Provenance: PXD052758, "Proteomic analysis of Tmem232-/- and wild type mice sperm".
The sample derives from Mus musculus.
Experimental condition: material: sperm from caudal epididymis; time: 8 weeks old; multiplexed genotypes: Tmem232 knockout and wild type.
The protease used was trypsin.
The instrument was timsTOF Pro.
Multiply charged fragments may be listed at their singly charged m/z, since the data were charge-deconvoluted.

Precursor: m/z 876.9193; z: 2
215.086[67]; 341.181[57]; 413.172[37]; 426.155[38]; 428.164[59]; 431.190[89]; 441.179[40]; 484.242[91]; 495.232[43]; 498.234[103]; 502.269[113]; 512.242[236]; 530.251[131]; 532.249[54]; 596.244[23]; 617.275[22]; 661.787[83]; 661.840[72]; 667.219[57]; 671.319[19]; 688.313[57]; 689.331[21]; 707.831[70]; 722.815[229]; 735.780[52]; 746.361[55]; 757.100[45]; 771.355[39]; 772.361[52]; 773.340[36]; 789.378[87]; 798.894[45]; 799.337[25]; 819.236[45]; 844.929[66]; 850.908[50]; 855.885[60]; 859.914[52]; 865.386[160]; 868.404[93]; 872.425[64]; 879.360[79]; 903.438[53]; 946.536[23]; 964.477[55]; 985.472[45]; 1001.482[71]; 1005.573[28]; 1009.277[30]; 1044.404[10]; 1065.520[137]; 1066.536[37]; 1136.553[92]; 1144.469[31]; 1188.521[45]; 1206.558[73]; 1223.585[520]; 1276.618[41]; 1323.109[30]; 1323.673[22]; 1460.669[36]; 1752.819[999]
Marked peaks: b5-H2O at 413.172; b5 at 431.190; b6-H2O at 512.242; b6 at 530.251; y13²⁺ at 661.840; b8 at 688.313; b9-H2O at 771.355; b9-NH3 at 772.361; b9 at 789.378; y8 at 865.386; prec-NH3²⁺ at 868.404; y9 at 964.477; b11-NH3 at 985.472; y10 at 1065.520; y11 at 1136.553; y12-NH3 at 1206.558; y12 at 1223.585
Putative IDs:
1. GTSGQVSATVNQSQSSSK, probability 90%
Mods: none
Elemental formula: C68H117N23O31
Calculated monoisotopic mass: 1751.8286 Da
Error: -2.6 ppm
Share of listed intensity explained: 37%
Species: Mus musculus
Observed mass: 1751.824 Da
Residues whose order the peaks leave open: G1-Q5, N11-K18